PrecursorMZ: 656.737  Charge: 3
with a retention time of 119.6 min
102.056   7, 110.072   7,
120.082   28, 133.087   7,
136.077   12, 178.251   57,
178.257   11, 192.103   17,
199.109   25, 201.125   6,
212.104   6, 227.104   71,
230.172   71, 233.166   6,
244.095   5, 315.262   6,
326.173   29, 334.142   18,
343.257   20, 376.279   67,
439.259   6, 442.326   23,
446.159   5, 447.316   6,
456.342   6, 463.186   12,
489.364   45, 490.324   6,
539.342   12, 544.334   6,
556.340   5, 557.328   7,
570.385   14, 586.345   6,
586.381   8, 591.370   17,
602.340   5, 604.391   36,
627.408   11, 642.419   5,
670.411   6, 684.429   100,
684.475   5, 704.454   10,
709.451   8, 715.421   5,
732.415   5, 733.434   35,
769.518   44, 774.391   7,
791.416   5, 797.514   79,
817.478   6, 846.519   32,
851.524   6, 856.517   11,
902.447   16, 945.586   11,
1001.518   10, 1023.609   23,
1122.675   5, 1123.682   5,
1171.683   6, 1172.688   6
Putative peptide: [+229.1629]-LVQGGIPEVLEDLK[+229.1629] (prob. 99%)
PTMs: a TMT 6/10/11-plex tag on the N-terminus and a TMT 6/10/11-plex tag on K14
Share of listed intensity explained: 68%
Backbone bonds with an ion: 12 of 13
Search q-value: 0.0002
Protein match: Uncharacterized protein (Dhaf_1548, B8FP73)
Residues: 246-259
Organism: Desulfitobacterium hafniense
Observed mass: 1967.189 Da
Order not shown by the fragments: P7-E8
Marked peaks: 684.429 -> b5 | 797.514 -> b6 | 227.104 -> internal-PE | 230.172 -> whole tag | 376.279 -> y1 | 489.364 -> y2 | 769.518 -> a6 | 604.391 -> y3 | 733.434 -> y4 | 846.519 -> y5 | 326.173 -> internal-PEV | 199.109 -> internal-PE-CO | 1023.609 -> b8 | 442.326 -> b2 | 343.257 -> b1 | 570.385 -> b3 | 945.586 -> y6 | 627.408 -> b4 | 586.381 -> y3-H2O | 102.056 -> E immonium | 1172.688 -> y8 M+1 | 439.259 -> internal-IPEV | 315.262 -> a1 | 1171.683 -> y8 | 586.345 -> y8++ | 715.421 -> y4-H2O | 1123.682 -> b9 M+1 | 1122.675 -> b9

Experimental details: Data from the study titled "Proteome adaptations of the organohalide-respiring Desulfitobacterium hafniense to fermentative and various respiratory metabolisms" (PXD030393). Source species: Desulfitobacterium hafniense DCB-2. The sample: strain: DCB-2; material: cells; extract: OFF-Gel peptide fraction; fraction: 01. Proteolysis: trypsin. The spectra come from Orbitrap Fusion Lumos, and fragmentation was by HCD.